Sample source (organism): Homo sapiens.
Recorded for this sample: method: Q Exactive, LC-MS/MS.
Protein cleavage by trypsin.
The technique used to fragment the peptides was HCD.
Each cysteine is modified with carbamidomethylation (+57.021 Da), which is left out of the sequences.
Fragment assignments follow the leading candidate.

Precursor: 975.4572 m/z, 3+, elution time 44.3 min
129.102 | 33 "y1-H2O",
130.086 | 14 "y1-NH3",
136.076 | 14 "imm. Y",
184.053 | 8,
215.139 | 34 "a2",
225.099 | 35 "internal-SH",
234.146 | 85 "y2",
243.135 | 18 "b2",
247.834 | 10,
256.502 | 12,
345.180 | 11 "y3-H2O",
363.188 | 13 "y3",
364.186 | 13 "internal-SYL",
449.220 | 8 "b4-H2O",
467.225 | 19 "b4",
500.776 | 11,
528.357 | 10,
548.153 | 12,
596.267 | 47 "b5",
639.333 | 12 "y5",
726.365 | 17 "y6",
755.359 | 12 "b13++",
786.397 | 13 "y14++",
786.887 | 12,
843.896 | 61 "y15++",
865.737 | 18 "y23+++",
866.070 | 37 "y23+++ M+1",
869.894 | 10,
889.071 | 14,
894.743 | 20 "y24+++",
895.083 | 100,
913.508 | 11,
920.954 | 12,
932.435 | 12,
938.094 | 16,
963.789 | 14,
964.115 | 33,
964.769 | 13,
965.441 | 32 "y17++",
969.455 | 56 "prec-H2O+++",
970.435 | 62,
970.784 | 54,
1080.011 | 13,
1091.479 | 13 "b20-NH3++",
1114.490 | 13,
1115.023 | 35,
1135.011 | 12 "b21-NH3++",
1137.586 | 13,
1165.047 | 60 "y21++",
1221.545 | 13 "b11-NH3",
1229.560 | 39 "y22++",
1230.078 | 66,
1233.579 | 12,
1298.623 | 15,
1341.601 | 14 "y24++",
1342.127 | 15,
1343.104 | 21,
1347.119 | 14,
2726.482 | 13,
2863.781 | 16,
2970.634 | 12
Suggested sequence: IESHETANLQDDRNSQSSSVSYLESK
Estimated probability: 90%
Chemical formula: C119H190N36O50
Precursor error: +2.3 ppm
Matched intensity: 53%
Cleavages seen: 12 of 25
Source protein: PHD finger protein 3 (PHF3, Q92576)
Protein's organism: Homo sapiens
Residues whose order the peaks leave open: I1-E2, T6-L9, Q10-D11, N14-V20, Y22-L23, S25-K26